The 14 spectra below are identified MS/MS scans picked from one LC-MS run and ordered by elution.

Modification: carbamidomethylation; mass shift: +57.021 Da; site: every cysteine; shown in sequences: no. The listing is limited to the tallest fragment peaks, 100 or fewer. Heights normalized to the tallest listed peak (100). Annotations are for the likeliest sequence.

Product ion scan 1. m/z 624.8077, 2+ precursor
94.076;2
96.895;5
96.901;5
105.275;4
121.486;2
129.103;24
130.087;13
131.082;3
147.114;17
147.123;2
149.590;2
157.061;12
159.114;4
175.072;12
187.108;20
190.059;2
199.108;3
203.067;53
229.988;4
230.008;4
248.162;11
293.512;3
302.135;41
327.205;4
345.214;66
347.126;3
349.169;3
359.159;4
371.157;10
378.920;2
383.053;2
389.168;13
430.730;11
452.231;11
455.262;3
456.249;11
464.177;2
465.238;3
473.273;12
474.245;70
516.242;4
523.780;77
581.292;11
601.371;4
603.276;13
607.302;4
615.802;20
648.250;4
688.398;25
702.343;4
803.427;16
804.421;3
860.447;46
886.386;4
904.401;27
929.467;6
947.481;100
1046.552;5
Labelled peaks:
m/z 147.114: y1
m/z 248.162: y2
m/z 345.214: y3
m/z 473.273: y4
m/z 601.371: y5
m/z 688.398: y6
m/z 803.427: y7
m/z 860.447: y8
m/z 430.730: y8²⁺
m/z 947.481: y9
m/z 474.245: y9²⁺
m/z 1046.552: y10
m/z 523.780: y10²⁺
m/z 581.292: y11²⁺
m/z 203.067: b2
m/z 302.135: b3
m/z 389.168: b4
m/z 648.250: b7
m/z 904.401: b9
m/z 129.103: y1-H2O
m/z 130.087: y1-NH3
m/z 327.205: y3-H2O
m/z 455.262: y4-H2O
m/z 456.249: y4-NH3
m/z 929.467: y9-H2O
m/z 465.238: y9-H2O²⁺
m/z 371.157: b4-H2O
m/z 886.386: b9-H2O
m/z 175.072: a2
m/z 615.802: precursor-H2O²⁺
m/z 159.114: internal VS-CO
m/z 187.108: internal VS
m/z 199.108: internal PT
m/z 359.159: internal DVSG
Candidate: SDVSGDSKQPTK (secure, 99%)
Intensity explained: 88%; Protein's organism: Mus musculus

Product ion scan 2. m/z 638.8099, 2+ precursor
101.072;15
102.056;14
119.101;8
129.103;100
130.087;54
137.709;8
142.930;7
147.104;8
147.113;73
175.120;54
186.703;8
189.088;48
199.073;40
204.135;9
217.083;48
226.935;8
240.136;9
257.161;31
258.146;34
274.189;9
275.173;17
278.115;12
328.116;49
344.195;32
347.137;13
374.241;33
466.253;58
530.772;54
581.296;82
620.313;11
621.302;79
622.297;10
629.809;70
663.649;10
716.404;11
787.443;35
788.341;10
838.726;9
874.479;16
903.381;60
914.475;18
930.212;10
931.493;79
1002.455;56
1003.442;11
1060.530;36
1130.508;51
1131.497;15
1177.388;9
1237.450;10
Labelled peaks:
m/z 147.113: y1
m/z 275.173: y2
m/z 374.241: y3
m/z 716.404: y6
m/z 787.443: y7
m/z 874.479: y8
m/z 931.493: y9
m/z 466.253: y9²⁺
m/z 1060.530: y10
m/z 530.772: y10²⁺
m/z 581.296: y11²⁺
m/z 217.083: b2
m/z 788.341: b8
m/z 903.381: b9
m/z 1002.455: b10
m/z 1130.508: b11
m/z 129.103: y1-H2O
m/z 130.087: y1-NH3
m/z 257.161: y2-H2O
m/z 258.146: y2-NH3
m/z 914.475: y9-NH3
m/z 199.073: b2-H2O
m/z 328.116: b3-H2O
m/z 189.088: a2
m/z 629.809: precursor-H2O²⁺
m/z 101.072: Q immonium
m/z 102.056: E immonium
Candidate: DTEGSAARDVQK (secure, 99%)
Intensity explained: 77%; Protein's organism: Mus musculus

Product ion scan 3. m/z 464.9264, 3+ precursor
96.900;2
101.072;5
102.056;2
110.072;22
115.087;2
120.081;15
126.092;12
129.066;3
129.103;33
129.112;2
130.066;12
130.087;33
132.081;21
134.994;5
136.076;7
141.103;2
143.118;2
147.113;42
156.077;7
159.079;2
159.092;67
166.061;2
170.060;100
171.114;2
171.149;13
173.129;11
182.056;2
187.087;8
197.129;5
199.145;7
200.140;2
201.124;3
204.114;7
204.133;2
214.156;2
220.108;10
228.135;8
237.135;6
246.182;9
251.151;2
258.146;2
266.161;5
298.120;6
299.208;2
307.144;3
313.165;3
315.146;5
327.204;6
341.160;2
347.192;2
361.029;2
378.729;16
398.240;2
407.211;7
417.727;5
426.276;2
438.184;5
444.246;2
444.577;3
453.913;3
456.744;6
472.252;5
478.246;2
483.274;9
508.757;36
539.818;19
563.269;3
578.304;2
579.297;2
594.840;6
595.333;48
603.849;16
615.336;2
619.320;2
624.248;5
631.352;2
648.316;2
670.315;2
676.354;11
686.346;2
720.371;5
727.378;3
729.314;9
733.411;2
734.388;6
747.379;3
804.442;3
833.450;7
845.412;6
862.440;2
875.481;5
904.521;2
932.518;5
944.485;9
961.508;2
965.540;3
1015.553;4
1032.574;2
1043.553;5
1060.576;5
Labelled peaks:
m/z 147.113: y1
m/z 246.182: y2
m/z 173.129: y3²⁺
m/z 965.540: y8
m/z 483.274: y8²⁺
m/z 539.818: y9²⁺
m/z 603.849: y10²⁺
m/z 315.146: b2
m/z 129.103: y1-H2O
m/z 130.087: y1-NH3
m/z 594.840: y10-H2O²⁺
m/z 595.333: y10-NH3²⁺
m/z 298.120: b2-NH3
m/z 101.072: Q immonium
m/z 102.056: E immonium
m/z 136.076: Y immonium
m/z 159.092: W immonium
Candidate: WQLAYRTEVVK (secure, 99%)
Intensity explained: 38%; Protein's organism: Mus musculus

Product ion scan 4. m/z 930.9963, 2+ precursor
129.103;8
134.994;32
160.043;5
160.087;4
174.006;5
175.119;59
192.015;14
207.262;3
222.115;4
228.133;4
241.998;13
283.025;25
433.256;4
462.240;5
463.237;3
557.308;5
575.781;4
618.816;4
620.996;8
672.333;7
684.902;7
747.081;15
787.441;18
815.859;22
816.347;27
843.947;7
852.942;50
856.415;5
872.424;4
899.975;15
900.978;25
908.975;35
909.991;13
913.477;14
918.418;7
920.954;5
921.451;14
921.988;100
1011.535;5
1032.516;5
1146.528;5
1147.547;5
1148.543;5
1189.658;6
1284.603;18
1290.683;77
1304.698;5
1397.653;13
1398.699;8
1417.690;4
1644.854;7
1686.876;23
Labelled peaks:
m/z 175.119: y1
m/z 1189.658: y10
m/z 1304.698: y11
m/z 787.441: y13²⁺
m/z 557.308: b5
m/z 672.333: b6
m/z 872.424: b8
m/z 1417.690: b13
m/z 1686.876: b15
m/z 843.947: b15²⁺
m/z 921.988: precursor-H2O²⁺
Candidate: SAEIRDAETTLTELRR (probable, 90%)
Intensity explained: 30%; Protein's organism: Mus musculus

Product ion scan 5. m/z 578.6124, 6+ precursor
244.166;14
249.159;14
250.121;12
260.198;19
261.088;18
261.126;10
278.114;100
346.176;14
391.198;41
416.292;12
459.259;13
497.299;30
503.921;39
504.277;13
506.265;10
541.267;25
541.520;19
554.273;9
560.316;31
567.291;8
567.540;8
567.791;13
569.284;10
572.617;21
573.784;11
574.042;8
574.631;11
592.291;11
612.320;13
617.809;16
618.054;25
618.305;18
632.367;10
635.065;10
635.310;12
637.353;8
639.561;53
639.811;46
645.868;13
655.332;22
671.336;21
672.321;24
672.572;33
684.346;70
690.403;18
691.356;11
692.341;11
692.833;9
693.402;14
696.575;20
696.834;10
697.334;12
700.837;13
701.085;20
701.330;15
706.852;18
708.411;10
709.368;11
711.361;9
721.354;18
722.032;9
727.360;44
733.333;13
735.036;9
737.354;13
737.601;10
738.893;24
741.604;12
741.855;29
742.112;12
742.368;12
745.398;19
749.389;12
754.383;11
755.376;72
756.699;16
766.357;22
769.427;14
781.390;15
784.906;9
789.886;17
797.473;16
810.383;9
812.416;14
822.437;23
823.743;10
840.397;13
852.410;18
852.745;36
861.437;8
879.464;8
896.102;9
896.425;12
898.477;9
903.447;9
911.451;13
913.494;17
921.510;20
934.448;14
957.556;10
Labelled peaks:
m/z 260.198: y2
m/z 416.292: y4
m/z 632.367: y6
m/z 769.427: y7
m/z 898.477: y8
m/z 754.383: y13²⁺
m/z 789.886: y14²⁺
m/z 572.617: y15³⁺
m/z 618.305: y16³⁺
m/z 852.410: y23³⁺
m/z 896.102: y24³⁺
m/z 278.114: b2
m/z 391.198: b3
m/z 504.277: b4
m/z 781.390: b6
m/z 261.088: b2-NH3
m/z 755.376: b13-H2O²⁺
m/z 250.121: a2
m/z 852.745: y23³⁺ iso1
Candidate: YNIIYNMSSDGRLSHHACQIAHEHTDGVIK (probable, 90%)
Intensity explained: 26%; Protein's organism: Mus musculus

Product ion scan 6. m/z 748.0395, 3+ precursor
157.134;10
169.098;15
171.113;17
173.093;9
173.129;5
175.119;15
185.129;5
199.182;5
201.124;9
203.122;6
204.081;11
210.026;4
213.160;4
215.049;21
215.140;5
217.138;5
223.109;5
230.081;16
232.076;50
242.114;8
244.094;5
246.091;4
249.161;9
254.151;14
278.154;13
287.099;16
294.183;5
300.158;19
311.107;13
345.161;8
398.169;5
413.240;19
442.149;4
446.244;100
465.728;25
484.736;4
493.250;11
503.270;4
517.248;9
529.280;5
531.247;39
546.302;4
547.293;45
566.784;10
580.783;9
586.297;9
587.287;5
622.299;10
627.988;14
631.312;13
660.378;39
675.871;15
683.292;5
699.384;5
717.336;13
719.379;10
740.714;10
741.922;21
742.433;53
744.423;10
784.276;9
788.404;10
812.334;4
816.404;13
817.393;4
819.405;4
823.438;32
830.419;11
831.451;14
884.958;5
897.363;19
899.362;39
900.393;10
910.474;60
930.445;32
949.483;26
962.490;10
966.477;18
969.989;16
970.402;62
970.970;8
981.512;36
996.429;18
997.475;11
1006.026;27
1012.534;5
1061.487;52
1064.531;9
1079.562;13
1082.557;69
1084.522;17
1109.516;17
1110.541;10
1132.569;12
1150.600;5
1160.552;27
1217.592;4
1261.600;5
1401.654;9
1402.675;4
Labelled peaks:
m/z 278.154: y2
m/z 446.244: y4
m/z 547.293: y5
m/z 660.378: y6
m/z 823.438: y7
m/z 910.474: y8
m/z 981.512: y9
m/z 1082.557: y10
m/z 884.958: y16²⁺
m/z 949.483: y17²⁺
m/z 1006.026: y18²⁺
m/z 232.076: b2
m/z 345.161: b3
m/z 717.336: b6
m/z 816.404: b7
m/z 930.445: b8
m/z 465.728: b8²⁺
m/z 1061.487: b9
m/z 531.247: b9²⁺
m/z 1160.552: b10
m/z 580.783: b10²⁺
m/z 1261.600: b11
m/z 631.312: b11²⁺
m/z 529.280: y5-H2O
m/z 622.299: b11-H2O²⁺
m/z 1401.654: b13-H2O
m/z 204.081: a2
m/z 1132.569: a10
m/z 169.098: internal PA
m/z 173.093: internal TA
m/z 173.129: internal VT-CO
m/z 201.124: internal VT
m/z 215.140: internal IT
m/z 246.091: internal NM
Candidate: ACIESRVNMVTASYITPAMK (secure, 99%)
Intensity explained: 51%; Protein's organism: Mus musculus
Another precursor seems to contribute: GLELIASENFCSR (2+), giving b2 171.113, y1 175.119, b3 300.158, b4 413.240, y5 683.292, y6 812.334, y8 970.402

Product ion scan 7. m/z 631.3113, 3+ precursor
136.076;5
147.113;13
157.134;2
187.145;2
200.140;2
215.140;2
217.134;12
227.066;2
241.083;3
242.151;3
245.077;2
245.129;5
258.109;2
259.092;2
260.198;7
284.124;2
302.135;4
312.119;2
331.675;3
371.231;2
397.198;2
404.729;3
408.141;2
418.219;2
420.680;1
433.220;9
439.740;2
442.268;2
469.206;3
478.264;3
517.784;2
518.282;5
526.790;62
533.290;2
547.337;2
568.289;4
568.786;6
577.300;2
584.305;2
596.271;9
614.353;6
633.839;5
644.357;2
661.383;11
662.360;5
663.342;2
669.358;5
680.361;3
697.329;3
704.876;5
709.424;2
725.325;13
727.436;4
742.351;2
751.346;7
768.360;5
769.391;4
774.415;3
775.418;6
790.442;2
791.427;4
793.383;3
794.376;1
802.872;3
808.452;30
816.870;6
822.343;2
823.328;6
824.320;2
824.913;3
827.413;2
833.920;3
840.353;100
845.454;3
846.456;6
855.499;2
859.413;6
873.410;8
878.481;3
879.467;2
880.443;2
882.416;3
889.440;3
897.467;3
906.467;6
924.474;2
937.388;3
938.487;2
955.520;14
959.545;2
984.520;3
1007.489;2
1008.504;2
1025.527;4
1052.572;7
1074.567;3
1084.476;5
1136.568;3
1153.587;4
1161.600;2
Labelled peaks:
m/z 147.113: y1
m/z 260.198: y2
m/z 547.337: y4
m/z 661.383: y5
m/z 808.452: y6
m/z 404.729: y6²⁺
m/z 955.520: y7
m/z 478.264: y7²⁺
m/z 1052.572: y8
m/z 526.790: y8²⁺
m/z 584.305: y9²⁺
m/z 433.220: b3
m/z 725.325: b5
m/z 840.353: b6
m/z 420.680: b6²⁺
m/z 469.206: b7²⁺
m/z 1084.476: b8
m/z 751.346: b11²⁺
m/z 816.870: b12²⁺
m/z 873.410: b13²⁺
m/z 644.357: y5-NH3
m/z 791.427: y6-NH3
m/z 938.487: y7-NH3
m/z 518.282: y8-NH3²⁺
m/z 859.413: y13-H2O²⁺
m/z 822.343: b6-H2O
m/z 823.328: b6-NH3
m/z 697.329: a5
m/z 217.134: internal PF-CO
m/z 227.066: internal ED-H2O
m/z 245.077: internal ED
m/z 245.129: internal PF
m/z 408.141: internal YED
m/z 418.219: internal FNR
m/z 793.383: internal PFFNRM
m/z 136.076: Y immonium
Candidate: RFEYEDPFFNRMLK (secure, 99%)
Intensity explained: 65%; Protein's organism: Mus musculus

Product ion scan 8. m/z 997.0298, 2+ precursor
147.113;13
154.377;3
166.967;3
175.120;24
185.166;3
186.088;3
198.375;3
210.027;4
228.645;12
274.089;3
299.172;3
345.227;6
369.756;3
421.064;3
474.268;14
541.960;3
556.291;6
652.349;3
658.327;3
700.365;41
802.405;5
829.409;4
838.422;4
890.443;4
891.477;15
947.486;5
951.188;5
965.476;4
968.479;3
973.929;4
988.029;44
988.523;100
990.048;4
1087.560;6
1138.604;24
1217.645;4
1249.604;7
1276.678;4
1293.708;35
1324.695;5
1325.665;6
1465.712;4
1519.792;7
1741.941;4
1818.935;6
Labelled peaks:
m/z 175.120: y1
m/z 345.227: y3
m/z 474.268: y4
m/z 700.365: y6
m/z 829.409: y7
m/z 1138.604: y10
m/z 1324.695: y11
m/z 891.477: y15²⁺
m/z 556.291: b5
m/z 1293.708: b11
m/z 1519.792: b13
m/z 1818.935: b16
m/z 652.349: b6-NH3
m/z 838.422: b7-NH3
m/z 1276.678: b11-NH3
m/z 988.029: precursor-H2O²⁺
m/z 988.523: precursor-NH3²⁺
Candidate: NPSTRLWPVLEPEEVAR (secure, 99%)
Intensity explained: 73%; Protein's organism: Mus musculus

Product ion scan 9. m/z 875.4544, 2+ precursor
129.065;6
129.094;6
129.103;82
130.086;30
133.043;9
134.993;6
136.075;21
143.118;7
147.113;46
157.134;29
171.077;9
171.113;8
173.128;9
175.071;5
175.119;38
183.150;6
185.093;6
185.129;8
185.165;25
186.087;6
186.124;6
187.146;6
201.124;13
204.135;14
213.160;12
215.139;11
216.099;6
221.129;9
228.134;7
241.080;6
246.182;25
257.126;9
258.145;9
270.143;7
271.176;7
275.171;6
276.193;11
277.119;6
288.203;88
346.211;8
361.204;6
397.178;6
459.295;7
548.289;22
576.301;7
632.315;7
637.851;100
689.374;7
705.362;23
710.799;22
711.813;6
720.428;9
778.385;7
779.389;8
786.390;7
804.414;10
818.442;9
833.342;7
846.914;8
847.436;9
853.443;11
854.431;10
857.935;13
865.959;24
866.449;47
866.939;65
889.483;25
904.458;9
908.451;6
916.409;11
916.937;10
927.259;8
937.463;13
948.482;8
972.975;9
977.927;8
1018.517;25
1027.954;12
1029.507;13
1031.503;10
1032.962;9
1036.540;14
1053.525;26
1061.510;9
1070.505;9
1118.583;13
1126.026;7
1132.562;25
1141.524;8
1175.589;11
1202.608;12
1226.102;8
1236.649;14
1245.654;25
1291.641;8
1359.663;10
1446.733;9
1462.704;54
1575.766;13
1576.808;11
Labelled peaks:
m/z 175.119: y1
m/z 288.203: y2
m/z 548.289: y4
m/z 847.436: y7
m/z 904.458: y8
m/z 1118.583: y10
m/z 637.851: y11²⁺
m/z 632.315: b6
m/z 1202.608: b12
m/z 1462.704: b14
m/z 1575.766: b15
m/z 271.176: y2-NH3
m/z 779.389: b15-H2O²⁺
m/z 129.103: a2
m/z 186.124: a3
m/z 866.449: precursor-H2O²⁺
m/z 866.939: precursor-NH3²⁺
m/z 228.134: internal LGG
Candidate: GVGFDRTLGGLEMELR (probable, 90%)
Intensity explained: 38%; Protein's organism: Mus musculus

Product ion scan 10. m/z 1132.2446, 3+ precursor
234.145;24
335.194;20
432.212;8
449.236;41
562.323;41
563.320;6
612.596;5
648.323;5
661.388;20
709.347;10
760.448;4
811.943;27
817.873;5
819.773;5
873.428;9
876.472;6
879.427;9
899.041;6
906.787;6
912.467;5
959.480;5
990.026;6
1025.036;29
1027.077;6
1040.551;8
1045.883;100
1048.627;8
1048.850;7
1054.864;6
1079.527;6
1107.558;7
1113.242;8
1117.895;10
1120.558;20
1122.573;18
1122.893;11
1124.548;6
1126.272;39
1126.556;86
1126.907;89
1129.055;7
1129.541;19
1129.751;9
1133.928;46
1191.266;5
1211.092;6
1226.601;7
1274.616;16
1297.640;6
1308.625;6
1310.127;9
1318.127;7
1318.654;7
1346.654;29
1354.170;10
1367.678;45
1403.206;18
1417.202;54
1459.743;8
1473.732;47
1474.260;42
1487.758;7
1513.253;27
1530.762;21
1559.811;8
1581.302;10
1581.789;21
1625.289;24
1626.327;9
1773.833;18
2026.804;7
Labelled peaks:
m/z 234.145: y2
m/z 335.194: y3
m/z 449.236: y4
m/z 562.323: y5
m/z 661.388: y6
m/z 760.448: y7
m/z 811.943: y15²⁺
m/z 876.472: y16²⁺
m/z 1025.036: y19²⁺
m/z 1045.883: y28³⁺
m/z 1346.654: b12
m/z 709.347: b13²⁺
m/z 1129.055: b21²⁺
m/z 1274.616: b23²⁺
m/z 1318.127: b24²⁺
m/z 1367.678: b25²⁺
m/z 1417.202: b26²⁺
m/z 1473.732: b27²⁺
m/z 1530.762: b28²⁺
m/z 1581.302: b29²⁺
m/z 432.212: y4-NH3
m/z 1474.260: y26-H2O²⁺
m/z 1559.811: y28-NH3²⁺
m/z 1318.654: a12
m/z 1126.556: precursor-NH3³⁺
Candidate: SGDIGGLWRFQEAPEEGRASIYQSVVINTSK (probable, 90%)
Intensity explained: 55%; Protein's organism: Mus musculus

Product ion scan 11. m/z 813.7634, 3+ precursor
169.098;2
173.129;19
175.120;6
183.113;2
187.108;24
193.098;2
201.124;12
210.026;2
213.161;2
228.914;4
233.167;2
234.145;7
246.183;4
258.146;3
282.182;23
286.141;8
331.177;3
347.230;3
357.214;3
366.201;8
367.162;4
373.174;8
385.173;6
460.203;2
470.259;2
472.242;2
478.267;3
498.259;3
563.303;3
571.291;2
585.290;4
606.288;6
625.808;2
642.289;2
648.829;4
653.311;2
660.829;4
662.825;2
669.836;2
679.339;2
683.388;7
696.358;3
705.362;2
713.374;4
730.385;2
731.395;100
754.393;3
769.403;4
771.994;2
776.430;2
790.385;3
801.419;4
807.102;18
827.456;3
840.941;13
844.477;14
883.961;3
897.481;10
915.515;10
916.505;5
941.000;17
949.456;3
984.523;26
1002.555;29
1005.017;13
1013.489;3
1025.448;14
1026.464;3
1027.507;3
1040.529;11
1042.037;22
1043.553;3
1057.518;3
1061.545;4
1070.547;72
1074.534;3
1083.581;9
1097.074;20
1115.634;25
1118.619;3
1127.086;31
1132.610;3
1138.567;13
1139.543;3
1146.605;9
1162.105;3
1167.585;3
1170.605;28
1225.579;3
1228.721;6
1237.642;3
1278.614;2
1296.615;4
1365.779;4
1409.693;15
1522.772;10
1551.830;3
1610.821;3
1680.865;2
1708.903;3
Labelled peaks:
m/z 234.145: y2
m/z 347.230: y3
m/z 563.303: y5
m/z 731.395: y7
m/z 366.201: y7²⁺
m/z 844.477: y8
m/z 915.515: y9
m/z 1002.555: y10
m/z 1115.634: y11
m/z 1228.721: y12
m/z 1365.779: y13
m/z 683.388: y13²⁺
m/z 1551.830: y15
m/z 776.430: y15²⁺
m/z 1680.865: y16
m/z 840.941: y16²⁺
m/z 897.481: y17²⁺
m/z 941.000: y18²⁺
m/z 984.523: y19²⁺
m/z 1042.037: y20²⁺
m/z 1070.547: y21²⁺
m/z 1127.086: y22²⁺
m/z 1170.605: y23²⁺
m/z 187.108: b2
m/z 357.214: b4
m/z 472.242: b5
m/z 606.288: b12²⁺
m/z 662.825: b13²⁺
m/z 1708.903: b17
m/z 713.374: y7-H2O
m/z 827.456: y8-NH3
m/z 1061.545: y21-H2O²⁺
m/z 1162.105: y23-NH3²⁺
m/z 169.098: b2-H2O
m/z 282.182: b3-H2O
m/z 173.129: internal SL-CO
m/z 183.113: internal SL-H2O
m/z 201.124: internal SL
m/z 258.146: internal SLG
m/z 286.141: internal LGD
m/z 373.174: internal SLGD
m/z 385.173: internal PASE
m/z 498.259: internal PASEL
m/z 585.290: internal PASELS
Candidate: VSLGDSSLEADHIISAIPASELSK (secure, 99%)
Intensity explained: 69%; Protein's organism: Mus musculus

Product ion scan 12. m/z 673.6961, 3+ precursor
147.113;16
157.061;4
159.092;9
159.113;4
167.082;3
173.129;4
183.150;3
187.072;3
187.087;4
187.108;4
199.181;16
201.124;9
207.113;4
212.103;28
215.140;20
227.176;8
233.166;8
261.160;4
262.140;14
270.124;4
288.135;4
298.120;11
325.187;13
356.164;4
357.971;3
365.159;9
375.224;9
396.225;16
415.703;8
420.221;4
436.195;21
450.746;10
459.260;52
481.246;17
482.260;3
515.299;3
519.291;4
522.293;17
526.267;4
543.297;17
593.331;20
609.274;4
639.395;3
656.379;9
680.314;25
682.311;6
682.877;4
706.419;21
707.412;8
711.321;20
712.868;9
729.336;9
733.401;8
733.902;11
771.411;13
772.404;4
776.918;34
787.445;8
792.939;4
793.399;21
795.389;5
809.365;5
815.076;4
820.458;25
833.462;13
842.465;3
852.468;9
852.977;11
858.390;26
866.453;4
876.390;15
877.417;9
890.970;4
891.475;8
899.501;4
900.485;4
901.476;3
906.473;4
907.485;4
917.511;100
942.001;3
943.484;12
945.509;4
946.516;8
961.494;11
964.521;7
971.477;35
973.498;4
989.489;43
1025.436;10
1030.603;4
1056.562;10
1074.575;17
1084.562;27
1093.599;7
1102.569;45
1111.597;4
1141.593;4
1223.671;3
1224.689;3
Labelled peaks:
m/z 147.113: y1
m/z 262.140: y2
m/z 375.224: y3
m/z 522.293: y4
m/z 593.331: y5
m/z 706.419: y6
m/z 820.458: y7
m/z 917.511: y8
m/z 459.260: y8²⁺
m/z 1030.603: y9
m/z 729.336: b5
m/z 989.489: b7
m/z 1102.569: b8
m/z 899.501: y8-H2O
m/z 900.485: y8-NH3
m/z 450.746: y8-NH3²⁺
m/z 298.120: b2-H2O
m/z 711.321: b5-H2O
m/z 356.164: b5-H2O²⁺
m/z 858.390: b6-H2O
m/z 971.477: b7-H2O
m/z 1084.562: b8-H2O
m/z 288.135: a2
m/z 961.494: a7
m/z 1074.575: a8
m/z 199.181: internal LI-CO
m/z 212.103: internal PN
m/z 227.176: internal LI
m/z 233.166: internal FL-CO
m/z 261.160: internal FL
m/z 325.187: internal IPN
m/z 396.225: internal PNLA
m/z 543.297: internal PNLAF
m/z 656.379: internal PNLAFI
m/z 159.092: W immonium
Candidate: EWQERFLIPNLAFIDK (secure, 99%)
Intensity explained: 58%; Protein's organism: Mus musculus

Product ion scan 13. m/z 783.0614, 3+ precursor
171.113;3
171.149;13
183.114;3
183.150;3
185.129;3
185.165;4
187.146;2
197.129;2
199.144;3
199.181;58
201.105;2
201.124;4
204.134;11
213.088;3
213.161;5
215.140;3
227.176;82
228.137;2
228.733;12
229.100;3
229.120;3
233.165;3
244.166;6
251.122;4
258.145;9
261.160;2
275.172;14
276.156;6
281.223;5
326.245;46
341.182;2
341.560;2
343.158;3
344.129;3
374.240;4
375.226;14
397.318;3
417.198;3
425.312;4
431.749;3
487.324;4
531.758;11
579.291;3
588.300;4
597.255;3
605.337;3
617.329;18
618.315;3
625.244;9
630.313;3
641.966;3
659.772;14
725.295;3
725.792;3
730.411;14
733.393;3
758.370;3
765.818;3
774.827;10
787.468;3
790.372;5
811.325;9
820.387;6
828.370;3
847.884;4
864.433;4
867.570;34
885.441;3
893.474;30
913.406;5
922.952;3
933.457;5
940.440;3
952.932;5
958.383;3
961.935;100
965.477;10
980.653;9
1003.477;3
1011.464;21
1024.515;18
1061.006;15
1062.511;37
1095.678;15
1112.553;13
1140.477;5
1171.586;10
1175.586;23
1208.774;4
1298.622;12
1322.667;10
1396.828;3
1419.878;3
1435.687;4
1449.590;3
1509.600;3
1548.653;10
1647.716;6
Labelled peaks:
m/z 276.156: y2
m/z 375.226: y3
m/z 605.337: y5
m/z 733.393: y6
m/z 864.433: y7
m/z 965.477: y8
m/z 1112.553: y9
m/z 1298.622: y10
m/z 1435.687: y11
m/z 790.372: y13²⁺
m/z 847.884: y14²⁺
m/z 913.406: y15²⁺
m/z 961.935: y16²⁺
m/z 1011.464: y17²⁺
m/z 1061.006: y18²⁺
m/z 227.176: b2
m/z 326.245: b3
m/z 425.312: b4
m/z 618.315: b11²⁺
m/z 258.145: y2-H2O
m/z 588.300: y5-NH3
m/z 952.932: y16-H2O²⁺
m/z 199.181: a2
m/z 397.318: a4
m/z 171.149: internal VV-CO
m/z 185.165: internal LV-CO
m/z 197.129: internal VP
m/z 199.144: internal VV
m/z 201.105: internal PM-CO
m/z 201.124: internal VE-CO
m/z 213.161: internal LV
m/z 229.100: internal PM
m/z 229.120: internal VE
m/z 344.129: internal PMD
m/z 625.244: internal PMDGSH
Candidate: LLVVPMDGSHWFTMQMVVEK (secure, 99%)
Intensity explained: 52%; Protein's organism: Mus musculus

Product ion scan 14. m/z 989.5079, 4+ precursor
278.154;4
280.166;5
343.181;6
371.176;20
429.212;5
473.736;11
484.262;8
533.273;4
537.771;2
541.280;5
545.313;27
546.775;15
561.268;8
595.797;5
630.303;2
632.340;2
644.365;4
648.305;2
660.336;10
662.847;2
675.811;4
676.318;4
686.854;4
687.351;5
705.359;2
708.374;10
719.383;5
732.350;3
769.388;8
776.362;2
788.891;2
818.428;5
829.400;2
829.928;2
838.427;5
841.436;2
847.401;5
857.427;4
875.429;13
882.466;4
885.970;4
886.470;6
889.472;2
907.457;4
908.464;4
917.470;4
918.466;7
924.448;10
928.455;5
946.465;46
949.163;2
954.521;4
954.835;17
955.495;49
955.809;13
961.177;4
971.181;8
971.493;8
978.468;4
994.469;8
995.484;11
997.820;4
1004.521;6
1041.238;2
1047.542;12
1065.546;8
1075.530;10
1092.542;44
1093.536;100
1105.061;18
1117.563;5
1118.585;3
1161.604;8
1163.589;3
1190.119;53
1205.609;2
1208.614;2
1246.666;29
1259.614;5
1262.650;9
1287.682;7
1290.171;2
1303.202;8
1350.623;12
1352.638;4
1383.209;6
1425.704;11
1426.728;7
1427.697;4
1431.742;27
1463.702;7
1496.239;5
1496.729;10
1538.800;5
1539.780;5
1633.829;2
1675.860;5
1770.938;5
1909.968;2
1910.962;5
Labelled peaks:
m/z 278.154: y2
m/z 545.313: y5
m/z 708.374: y6
m/z 924.448: y8
m/z 995.484: y9
m/z 1092.542: y10
m/z 546.775: y10²⁺
m/z 1262.650: y12
m/z 1425.704: y13
m/z 1538.800: y14
m/z 1675.860: y15
m/z 838.427: y15²⁺
m/z 1909.968: y17
m/z 955.495: y17²⁺
m/z 1047.542: y19²⁺
m/z 1105.061: y20²⁺
m/z 1161.604: y21²⁺
m/z 1190.119: y22²⁺
m/z 1246.666: y23²⁺
m/z 1303.202: y24²⁺
m/z 1383.209: y25²⁺
m/z 1431.742: y26²⁺
m/z 954.835: y26³⁺
m/z 561.268: b6
m/z 660.336: b7
m/z 875.429: b9
m/z 946.465: b10
m/z 1093.536: b11
m/z 1350.623: b13
m/z 1463.702: b14
m/z 1633.829: b16
m/z 917.470: b26³⁺
m/z 978.468: y9-NH3
m/z 537.771: y10-H2O²⁺
m/z 829.928: y15-NH3²⁺
m/z 857.427: b9-H2O
m/z 928.455: b10-H2O
m/z 1075.530: b11-H2O
m/z 533.273: a6
m/z 632.340: a7
m/z 918.466: a10
m/z 1065.546: a11
m/z 371.176: internal PCI
m/z 484.262: internal PCIL
m/z 541.280: internal PCILG
m/z 1910.962: y17 iso1
Candidate: VPGSYGVSQAFPCILGLDLAPHHIYGLPASEYPGLMK (probable, 95%)
Intensity explained: 73%; Protein's organism: Mus musculus

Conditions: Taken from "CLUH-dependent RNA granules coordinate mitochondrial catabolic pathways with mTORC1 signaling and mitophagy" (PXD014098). The sample was taken from Mus musculus. The sample: material: primary hepatocytes; genotype: liver-specific Cluh knockout. The enzyme used for digestion was trypsin. Acquisition details: instrument Q Exactive, fragmentation HCD.